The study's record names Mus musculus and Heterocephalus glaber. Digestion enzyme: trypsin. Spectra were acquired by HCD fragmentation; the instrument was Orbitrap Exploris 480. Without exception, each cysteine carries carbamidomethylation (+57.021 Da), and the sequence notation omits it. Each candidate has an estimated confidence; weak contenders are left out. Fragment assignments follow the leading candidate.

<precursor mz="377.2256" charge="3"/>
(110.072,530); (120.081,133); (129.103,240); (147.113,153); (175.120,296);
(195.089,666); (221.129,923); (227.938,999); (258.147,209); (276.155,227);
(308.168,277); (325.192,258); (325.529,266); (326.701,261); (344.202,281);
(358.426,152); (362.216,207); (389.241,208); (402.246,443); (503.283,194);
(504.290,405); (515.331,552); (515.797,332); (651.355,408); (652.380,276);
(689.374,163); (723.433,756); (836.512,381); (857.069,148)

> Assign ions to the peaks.
y1 at 175.120, y3 at 402.246, y4 at 515.331, y5 at 652.380, y5^2 at 326.701, y6 at 723.433, y6^2 at 362.216, y7 at 836.512, y8^3 at 325.192, y9^2 at 515.797, y9^3 at 344.202, b6^2 at 308.168, a2 at 129.103, int(GH) at 195.089, imm. H at 110.072, y8^3 iso1 at 325.529

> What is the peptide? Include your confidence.
1. VGHIAHLNLR	firm, 99%